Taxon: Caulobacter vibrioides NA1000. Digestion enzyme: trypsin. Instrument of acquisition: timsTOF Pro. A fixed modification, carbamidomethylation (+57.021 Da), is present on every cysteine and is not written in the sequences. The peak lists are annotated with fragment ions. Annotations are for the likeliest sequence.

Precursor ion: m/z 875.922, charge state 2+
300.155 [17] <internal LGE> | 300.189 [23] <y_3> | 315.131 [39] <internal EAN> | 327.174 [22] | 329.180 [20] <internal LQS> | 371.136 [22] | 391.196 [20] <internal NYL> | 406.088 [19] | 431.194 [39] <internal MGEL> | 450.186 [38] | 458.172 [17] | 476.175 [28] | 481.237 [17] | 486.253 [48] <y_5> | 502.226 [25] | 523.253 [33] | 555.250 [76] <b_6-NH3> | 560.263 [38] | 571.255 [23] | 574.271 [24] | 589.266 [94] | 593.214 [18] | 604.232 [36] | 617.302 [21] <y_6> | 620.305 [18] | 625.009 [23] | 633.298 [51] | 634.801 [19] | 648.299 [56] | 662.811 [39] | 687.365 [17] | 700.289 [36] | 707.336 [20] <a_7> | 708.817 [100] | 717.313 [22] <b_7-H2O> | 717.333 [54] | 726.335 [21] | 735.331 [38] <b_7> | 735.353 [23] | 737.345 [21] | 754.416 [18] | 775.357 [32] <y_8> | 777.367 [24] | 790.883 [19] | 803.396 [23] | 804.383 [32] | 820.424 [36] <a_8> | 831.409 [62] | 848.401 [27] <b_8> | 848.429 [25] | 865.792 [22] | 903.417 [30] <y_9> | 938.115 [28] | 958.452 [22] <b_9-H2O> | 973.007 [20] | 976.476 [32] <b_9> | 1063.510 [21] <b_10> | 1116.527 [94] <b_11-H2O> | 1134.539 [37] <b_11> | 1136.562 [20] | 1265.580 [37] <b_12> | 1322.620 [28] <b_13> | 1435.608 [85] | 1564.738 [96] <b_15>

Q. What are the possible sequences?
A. SLGEANYLQSAMGELPA (prob. 0.99)

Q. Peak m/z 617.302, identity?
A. m/z 617.302 is y_6: the last 6 residues (MGELPA), charge 1+.

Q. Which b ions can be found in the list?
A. b7, b8, b9, b10, b11, b12, b13 and b15.

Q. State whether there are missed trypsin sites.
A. No.

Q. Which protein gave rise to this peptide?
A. Bacterioferritin (CCNA_03371, A0A0H3CC54), residues 143 to 159.